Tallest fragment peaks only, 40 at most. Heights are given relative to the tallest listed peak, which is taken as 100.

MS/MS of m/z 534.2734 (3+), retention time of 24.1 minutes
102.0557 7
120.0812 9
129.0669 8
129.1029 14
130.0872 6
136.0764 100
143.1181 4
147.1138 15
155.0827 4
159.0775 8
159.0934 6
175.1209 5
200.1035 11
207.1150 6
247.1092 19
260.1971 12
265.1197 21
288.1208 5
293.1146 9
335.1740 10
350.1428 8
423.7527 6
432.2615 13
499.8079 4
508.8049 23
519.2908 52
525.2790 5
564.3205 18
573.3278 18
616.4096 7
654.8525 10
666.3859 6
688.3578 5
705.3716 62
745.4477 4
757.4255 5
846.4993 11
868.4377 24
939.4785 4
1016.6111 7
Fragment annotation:
- y1 +K, 147.1138
- y2 +I, 260.1971
- y5 +KVE, 616.4096
- y6 +E, 745.4477
- y7 +T, 846.4993
- y7++, 423.7527
- y9 +GL, 1016.6111
- y9++, 508.8049
- y10++ +E, 573.3278
- y11++ +Y, 654.8525
- b2 +EY, 293.1146
- y1-H2O, 129.1029
- y1-NH3, 130.0872
- y9-H2O++, 499.8079
- y10-H2O++, 564.3205
- a1, 102.0557
- a2, 265.1197
- immonium Y, 136.0764
Peptide call: EYYEGLTEKVEIK
P(correct): 90%
PTMs: none | Monoisotopic mass: 1599.8032 Da | Backbone bonds with an ion: 8 of 12 | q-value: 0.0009

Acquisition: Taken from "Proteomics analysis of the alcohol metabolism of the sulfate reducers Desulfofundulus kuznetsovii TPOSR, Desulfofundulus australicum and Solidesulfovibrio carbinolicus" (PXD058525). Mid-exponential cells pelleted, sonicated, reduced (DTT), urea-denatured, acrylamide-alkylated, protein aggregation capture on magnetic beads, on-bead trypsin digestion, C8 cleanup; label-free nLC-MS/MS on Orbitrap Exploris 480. Sample conditions: material: cells; genotype: wild type; treatment: electron donor: ethanol; dose: 20 mM; medium: sulfate basal medium with cobalt and vitamin B12; time: mid-exponential phase. The protein sample was treated with trypsin for digestion. MS instrument: Orbitrap Exploris 480 | fragmentation: HCD.